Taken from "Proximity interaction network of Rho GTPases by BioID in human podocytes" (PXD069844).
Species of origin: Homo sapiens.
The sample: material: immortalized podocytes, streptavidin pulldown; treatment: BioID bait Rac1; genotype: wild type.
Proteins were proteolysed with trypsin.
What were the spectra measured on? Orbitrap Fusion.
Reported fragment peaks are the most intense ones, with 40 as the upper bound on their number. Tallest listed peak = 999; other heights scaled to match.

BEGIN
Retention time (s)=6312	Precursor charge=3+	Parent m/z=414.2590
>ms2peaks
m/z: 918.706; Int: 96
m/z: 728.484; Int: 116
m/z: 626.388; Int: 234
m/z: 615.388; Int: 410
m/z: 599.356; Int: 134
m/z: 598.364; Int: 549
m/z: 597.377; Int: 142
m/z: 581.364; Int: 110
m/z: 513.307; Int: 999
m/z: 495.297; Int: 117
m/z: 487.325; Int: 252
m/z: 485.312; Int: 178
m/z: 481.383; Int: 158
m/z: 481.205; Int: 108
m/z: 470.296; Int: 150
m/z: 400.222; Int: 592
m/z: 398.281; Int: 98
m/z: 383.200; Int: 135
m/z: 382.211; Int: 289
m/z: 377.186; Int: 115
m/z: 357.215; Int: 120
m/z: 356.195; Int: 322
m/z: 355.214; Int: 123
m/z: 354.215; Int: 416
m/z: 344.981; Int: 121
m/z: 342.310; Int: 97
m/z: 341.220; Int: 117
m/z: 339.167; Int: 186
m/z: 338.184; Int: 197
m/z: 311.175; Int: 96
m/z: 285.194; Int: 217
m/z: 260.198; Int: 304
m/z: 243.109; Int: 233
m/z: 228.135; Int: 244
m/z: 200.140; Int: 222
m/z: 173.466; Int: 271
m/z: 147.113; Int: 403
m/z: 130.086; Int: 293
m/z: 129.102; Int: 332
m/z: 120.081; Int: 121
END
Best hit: KGVDLLQNLIK
Confidence in the match: 99%
Molecular formula: C56H101N15O16
Theoretical neutral mass: 1239.7551 Da
Intensity explained: 69%
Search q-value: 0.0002
Neutral mass: 1239.755 Da
Stretches of unproven order: K1-V3, N8-L9
Ion assignments: 513.307 (b5), 400.222 (b4), 598.364 (y5-NH3), 615.388 (y5), 147.113 (y1), 129.102 (y1-H2O), 356.195 (int(LQN)), 260.198 (y2), 130.086 (y1-NH3), 382.211 (b4-H2O), 487.325 (y4), 228.135 (int(NL)), 626.388 (b6), 243.109 (int(QN)), 200.140 (int(NL-CO)), 285.194 (b3), 485.312 (a5), 470.296 (y4-NH3), 495.297 (b5-H2O), 341.220 (int(NLI))